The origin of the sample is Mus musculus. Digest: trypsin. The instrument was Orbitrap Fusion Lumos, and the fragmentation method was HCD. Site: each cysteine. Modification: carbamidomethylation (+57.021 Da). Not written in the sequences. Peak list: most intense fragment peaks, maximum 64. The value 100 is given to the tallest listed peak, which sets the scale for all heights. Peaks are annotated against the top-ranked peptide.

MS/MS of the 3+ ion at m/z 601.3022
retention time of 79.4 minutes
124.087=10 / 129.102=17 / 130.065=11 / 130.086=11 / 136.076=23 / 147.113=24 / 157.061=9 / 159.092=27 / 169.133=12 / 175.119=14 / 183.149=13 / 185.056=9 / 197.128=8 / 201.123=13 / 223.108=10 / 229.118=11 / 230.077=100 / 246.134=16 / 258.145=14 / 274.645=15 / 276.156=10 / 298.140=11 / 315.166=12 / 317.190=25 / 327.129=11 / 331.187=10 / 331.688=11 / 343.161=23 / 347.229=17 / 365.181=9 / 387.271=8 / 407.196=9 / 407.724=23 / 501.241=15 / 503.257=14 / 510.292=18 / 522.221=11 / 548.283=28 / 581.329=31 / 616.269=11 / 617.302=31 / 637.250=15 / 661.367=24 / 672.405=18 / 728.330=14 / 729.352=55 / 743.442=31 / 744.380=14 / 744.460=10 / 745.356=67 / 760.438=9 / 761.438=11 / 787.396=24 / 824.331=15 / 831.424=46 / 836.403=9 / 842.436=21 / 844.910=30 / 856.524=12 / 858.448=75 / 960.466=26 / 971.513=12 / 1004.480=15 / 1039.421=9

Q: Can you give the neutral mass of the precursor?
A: A neutral mass of 1800.885 Da follows from (m/z − 1.00728) × 3.

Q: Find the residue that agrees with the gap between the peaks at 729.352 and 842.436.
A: The interval measures 113.084 and matches leucine or isoleucine (L/I), residue mass 113.084.

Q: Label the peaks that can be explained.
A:
147.113	y(1)
347.229	y(3)
510.292	y(4)
581.329	y(5)
831.424	y(7)
960.466	y(8)
787.396	y(13)(2+)
844.910	y(14)(2+)
229.118	b(2)
729.352	b(6)
365.181	b(6)(2+)
842.436	b(7)
129.102	y(1)-H2O
130.086	y(1)-NH3
836.403	y(14)-NH3(2+)
201.123	a(2)
501.241	internal-TRNE
136.076	Y immonium

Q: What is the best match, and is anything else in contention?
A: IDTRNELESYAYSLK (almost certain)